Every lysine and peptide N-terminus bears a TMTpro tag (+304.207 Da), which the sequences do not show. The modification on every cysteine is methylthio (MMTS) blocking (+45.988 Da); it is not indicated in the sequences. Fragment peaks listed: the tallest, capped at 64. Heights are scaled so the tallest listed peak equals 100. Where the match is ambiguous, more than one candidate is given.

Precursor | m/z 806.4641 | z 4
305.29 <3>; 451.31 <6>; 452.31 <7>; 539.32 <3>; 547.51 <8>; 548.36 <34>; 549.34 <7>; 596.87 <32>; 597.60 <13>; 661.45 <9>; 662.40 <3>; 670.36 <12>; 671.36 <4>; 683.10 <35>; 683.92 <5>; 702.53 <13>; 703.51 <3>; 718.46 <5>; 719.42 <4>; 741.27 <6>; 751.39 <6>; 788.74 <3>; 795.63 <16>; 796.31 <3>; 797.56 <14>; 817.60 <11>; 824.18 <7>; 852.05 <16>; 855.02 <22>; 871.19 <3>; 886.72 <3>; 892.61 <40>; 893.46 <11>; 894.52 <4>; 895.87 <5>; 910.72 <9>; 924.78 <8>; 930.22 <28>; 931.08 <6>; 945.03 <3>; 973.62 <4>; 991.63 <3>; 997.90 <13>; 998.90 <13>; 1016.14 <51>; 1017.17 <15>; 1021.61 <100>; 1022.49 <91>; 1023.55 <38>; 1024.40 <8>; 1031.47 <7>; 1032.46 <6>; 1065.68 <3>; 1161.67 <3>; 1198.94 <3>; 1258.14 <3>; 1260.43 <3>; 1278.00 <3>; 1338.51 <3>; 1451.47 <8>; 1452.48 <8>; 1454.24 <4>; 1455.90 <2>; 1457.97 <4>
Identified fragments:
| m/z | ion |
|---|---|
| 451.31 | y1 +K |
| 548.36 | y2 +P |
| 661.45 | y3 +L |
| 547.51 | y4^2+ +K |
| 596.87 | y5^2+ +V |
| 683.10 | y7^2+ +GD |
| 817.60 | y10^2+ +GPD |
| 910.72 | y12^2+ +GE |
| 852.05 | y16^3+ |
| 452.31 | b1 +F |
| 539.32 | b2 +S |
| 670.36 | b3 +M |
| 702.53 | b7^2+ |
| 795.63 | b9^2+ +GE |
| 930.22 | b12^2+ +GPD |
| 1016.14 | b14^2+ +GD |
| 1065.68 | b15^2+ +V |
| 855.02 | b16^3+ +K |
| 1338.51 | b17^2+ +L |
| 892.61 | b17^3+ |
| 549.34 | y2 iso1 |
| 662.40 | y3 iso1 |
| 671.36 | b3 iso1 |
ID: FSMPGFKGEGPDGDVKLPK, probability 0.99
Modifications: only the fixed ones
Molecular formula: C123[13C]28H240N26[15N]8O39S
Calculated mass: 3221.8265 Da
Protein match: Neuroblast differentiation-associated protein AHNAK (AHNAK, Q09666)
Location: 2646-2664
Order not shown by the fragments: P4-K7, G8-E9, G10-D12, G13-D14

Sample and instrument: Organism(s): Homo sapiens. The sample: strain: neuroblastoma cell line expressing inducible ALK-BirA*; material: cells; extract: streptavidin pull-down of biotinylated proteins. Digestion enzyme: trypsin. Precursors were fragmented using CID; instrument: Orbitrap Fusion Lumos. Fragment m/z values are accurate only to about 0.5.